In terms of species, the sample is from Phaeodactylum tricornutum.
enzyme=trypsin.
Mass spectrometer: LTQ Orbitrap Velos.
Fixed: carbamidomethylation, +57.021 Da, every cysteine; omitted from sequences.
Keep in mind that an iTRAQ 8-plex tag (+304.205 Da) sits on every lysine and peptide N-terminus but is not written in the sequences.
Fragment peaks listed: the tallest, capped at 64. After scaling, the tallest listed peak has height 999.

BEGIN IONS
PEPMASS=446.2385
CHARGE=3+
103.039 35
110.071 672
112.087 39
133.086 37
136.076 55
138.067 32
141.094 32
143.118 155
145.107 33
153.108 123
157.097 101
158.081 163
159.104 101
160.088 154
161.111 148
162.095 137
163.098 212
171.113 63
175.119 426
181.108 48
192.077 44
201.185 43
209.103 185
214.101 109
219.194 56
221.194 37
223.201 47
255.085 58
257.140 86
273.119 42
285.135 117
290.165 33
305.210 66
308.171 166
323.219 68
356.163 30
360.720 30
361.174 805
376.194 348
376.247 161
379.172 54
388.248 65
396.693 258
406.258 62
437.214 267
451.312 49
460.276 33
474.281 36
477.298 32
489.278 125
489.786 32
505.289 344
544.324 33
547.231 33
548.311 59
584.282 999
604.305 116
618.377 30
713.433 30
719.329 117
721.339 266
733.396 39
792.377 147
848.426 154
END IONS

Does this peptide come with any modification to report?
None.

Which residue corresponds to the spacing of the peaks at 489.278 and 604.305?
A residue mass of 115.027, that of aspartate (D), matches the observed gap of 115.027.

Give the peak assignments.
175.119 [y1 +R], 160.088 [y3++ +SG], 376.194 [y4 +G], 489.278 [y5 +I], 604.305 [y6 +D], 719.329 [y7 +D], 376.247 [b1 +A], 505.289 [b2 +E], 618.377 [b3 +I], 733.396 [b4 +D], 848.426 [b5 +D], 477.298 [a2], 112.087 [imm R-NH3], 305.210 [cleaved tag]

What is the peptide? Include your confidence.
AEIDDIGSGR
Assignment confidence: 99%